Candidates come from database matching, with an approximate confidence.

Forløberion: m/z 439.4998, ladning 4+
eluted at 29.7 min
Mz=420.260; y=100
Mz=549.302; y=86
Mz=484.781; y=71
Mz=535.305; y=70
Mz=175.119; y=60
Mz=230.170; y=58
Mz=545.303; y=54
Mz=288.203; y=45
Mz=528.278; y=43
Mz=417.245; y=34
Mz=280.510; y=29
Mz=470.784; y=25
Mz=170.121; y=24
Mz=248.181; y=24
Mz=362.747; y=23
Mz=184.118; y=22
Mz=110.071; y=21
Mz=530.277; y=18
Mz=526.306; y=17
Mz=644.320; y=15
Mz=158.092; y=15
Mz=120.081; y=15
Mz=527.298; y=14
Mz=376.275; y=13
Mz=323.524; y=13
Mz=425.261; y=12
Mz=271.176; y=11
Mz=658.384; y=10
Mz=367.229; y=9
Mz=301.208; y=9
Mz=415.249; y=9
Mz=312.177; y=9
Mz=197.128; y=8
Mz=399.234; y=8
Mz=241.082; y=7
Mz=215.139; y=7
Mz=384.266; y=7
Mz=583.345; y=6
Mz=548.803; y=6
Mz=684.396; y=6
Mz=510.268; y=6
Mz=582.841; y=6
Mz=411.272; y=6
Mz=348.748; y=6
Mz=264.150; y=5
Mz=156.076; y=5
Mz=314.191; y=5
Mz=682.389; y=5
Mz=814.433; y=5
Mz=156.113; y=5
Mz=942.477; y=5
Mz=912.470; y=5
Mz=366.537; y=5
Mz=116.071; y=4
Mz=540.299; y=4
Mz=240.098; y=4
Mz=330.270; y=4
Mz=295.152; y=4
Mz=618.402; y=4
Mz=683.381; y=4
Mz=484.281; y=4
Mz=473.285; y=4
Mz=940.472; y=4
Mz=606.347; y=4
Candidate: [+229.1629]-HK[+229.1629]DEEIQELR
Confidence: 99%
Modified residues: a TMT 6/10/11-plex tag on the N-terminus and a TMT 6/10/11-plex tag on K2 | Calculated monoisotopic mass: 1753.9728 Da | Bonds covered: 9 of 9 | Protein: Kinesin-like protein KIF20B (Kif20b, Q80WE4) | Order not shown by the fragments: none
Interpreted peaks:
mz,ion
110.071,imm H
158.092,y1-NH3
175.119,y1
184.118,b1^2+
230.170,intact tag
264.150,y4-H2O^2+
271.176,y2-NH3
280.510,b3^3+
288.203,y2
323.524,b4^3+
362.747,b2^2+
366.537,b5^3+
367.229,b1
399.234,y3-H2O
417.245,y3
420.260,b3^2+
484.781,b4^2+
527.298,y4-H2O
528.278,y4-NH3
540.299,b5-H2O^2+
545.303,y4
549.302,b5^2+
658.384,y5
Likely interfering peptide: [+229.1629]-ANDNFTIHR, charge 3, m/z 439.57; its peaks: y2 312.177, b2 415.249, y3 425.261, y4 526.306, b3 530.277, b4 644.320

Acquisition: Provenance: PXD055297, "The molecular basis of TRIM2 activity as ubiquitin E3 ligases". The study's record names Homo sapiens and Mus musculus. Conditions of this sample: method: TMT isobaric labelling, high pH reversed-phase fractionation, nanoLC-MS/MS DDA; fraction: fraction 7. Peptides were generated by digestion with trypsin. Fragmentation used: HCD.